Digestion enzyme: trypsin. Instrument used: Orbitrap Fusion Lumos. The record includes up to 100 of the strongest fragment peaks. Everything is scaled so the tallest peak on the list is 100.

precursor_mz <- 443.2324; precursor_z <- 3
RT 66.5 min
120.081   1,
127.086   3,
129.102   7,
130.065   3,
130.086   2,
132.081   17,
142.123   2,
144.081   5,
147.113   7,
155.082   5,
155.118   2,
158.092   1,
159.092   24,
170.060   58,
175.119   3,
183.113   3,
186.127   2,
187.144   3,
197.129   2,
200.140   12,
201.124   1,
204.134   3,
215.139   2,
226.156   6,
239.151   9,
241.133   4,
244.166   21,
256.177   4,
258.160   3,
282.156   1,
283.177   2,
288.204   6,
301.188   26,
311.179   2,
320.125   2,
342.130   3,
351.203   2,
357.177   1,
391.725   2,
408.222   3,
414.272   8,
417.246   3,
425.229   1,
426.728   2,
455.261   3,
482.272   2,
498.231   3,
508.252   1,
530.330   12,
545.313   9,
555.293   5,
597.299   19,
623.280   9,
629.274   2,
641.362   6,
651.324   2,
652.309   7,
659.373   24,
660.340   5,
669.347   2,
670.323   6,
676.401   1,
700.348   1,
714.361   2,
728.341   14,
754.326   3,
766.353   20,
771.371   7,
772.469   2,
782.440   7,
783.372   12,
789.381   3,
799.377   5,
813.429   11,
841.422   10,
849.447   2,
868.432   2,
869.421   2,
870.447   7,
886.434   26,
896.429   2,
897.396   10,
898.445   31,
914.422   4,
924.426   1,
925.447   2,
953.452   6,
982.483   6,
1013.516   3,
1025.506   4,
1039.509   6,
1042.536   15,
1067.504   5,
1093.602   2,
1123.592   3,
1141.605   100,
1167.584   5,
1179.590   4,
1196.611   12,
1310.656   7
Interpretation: WVRPEDMLGPK
Posterior probability: 99%
PTMs: none
Chemical formula: C60H94N16O16S
Calculated mass: 1326.6754 Da
Intensity explained: 46%
Bond coverage: 10 of 10
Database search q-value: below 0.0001
Protein: Fumarase C C-terminal domain-containing protein (g.31437, A0A1B6FWX4)
Position in protein: 126-136
Measured neutral mass: 1326.675 Da
Interpreted peaks:
147.113,y1
244.166,y2
301.188,y3
414.272,y4
545.313,y5
660.340,y6
789.381,y7
886.434,y8
1042.536,y9
1141.605,y10
783.372,b6
914.422,b7
129.102,y1-H2O
130.086,y1-NH3
226.156,y2-H2O
283.177,y3-H2O
771.371,y7-H2O
868.432,y8-H2O
1025.506,y9-NH3
1123.592,y10-H2O
425.229,b3-NH3
651.324,b5-NH3
766.353,b6-NH3
897.396,b7-NH3
1067.504,b9-NH3
258.160,a2
127.086,GP-CO internal
155.082,GP internal
256.177,VR internal
342.130,PED internal
482.272,VRPE internal
498.231,RPED internal
159.092,immonium W
Apparently also in the isolation window: NLELELR [z=2] - y1 175.119, y2 288.204, b3 357.177, y3 417.246, y4 530.330, y5 659.373